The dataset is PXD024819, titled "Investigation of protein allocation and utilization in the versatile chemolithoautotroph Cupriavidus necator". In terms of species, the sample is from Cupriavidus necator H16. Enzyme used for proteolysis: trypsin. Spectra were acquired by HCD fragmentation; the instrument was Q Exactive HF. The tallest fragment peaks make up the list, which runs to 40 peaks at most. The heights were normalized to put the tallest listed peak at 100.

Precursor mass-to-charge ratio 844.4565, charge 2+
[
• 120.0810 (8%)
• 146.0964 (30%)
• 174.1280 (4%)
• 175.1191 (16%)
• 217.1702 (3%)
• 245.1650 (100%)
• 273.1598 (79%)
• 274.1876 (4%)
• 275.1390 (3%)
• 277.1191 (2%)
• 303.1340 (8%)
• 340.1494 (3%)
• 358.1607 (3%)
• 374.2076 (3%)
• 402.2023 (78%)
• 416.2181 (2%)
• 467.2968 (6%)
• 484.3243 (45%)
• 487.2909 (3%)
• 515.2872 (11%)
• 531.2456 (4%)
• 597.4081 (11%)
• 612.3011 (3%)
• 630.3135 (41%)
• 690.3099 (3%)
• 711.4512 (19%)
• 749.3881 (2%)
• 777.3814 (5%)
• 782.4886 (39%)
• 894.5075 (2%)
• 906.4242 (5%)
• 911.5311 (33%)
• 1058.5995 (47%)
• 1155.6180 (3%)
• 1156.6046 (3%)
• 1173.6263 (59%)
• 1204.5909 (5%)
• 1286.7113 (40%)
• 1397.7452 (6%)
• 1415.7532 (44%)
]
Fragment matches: {"175.1191": "y1 +R", "274.1876": "y2 +V", "484.3243": "y4 +PI", "597.4081": "y5 +L", "711.4512": "y6 +N", "782.4886": "y7 +A", "911.5311": "y8 +E", "1058.5995": "y9 +F", "1173.6263": "y10 +D", "1286.7113": "y11 +L", "1415.7532": "y12 +E", "273.1598": "b2 +[Delta:H(2)C(2)]-VF", "402.2023": "b3 +E", "515.2872": "b4 +L", "630.3135": "b5 +D", "777.3814": "b6 +F", "906.4242": "b7 +E", "1204.5909": "b10 +ANL", "467.2968": "y4-NH3", "894.5075": "y8-NH3", "1155.6180": "y10-H2O", "1156.6046": "y10-NH3", "1397.7452": "y12-H2O", "612.3011": "b5-H2O", "245.1650": "a2", "374.2076": "a3", "487.2909": "a4", "749.3881": "a6", "277.1191": "internal FE", "340.1494": "internal ELD-H2O", "358.1607": "internal ELD", "120.0810": "imm(F)"}
Sequence: [Delta:H(2)C(2)]-VFELDFEANLPIVR (0.85); anything else (0.15)
Modified residues: an acetaldehyde adduct on the N-terminus; Calculated monoisotopic mass: 1686.8981 Da; Error: +0.2 ppm; Intensity explained: 93%; Bonds covered: 11 of 13; Neutral mass: 1686.898 Da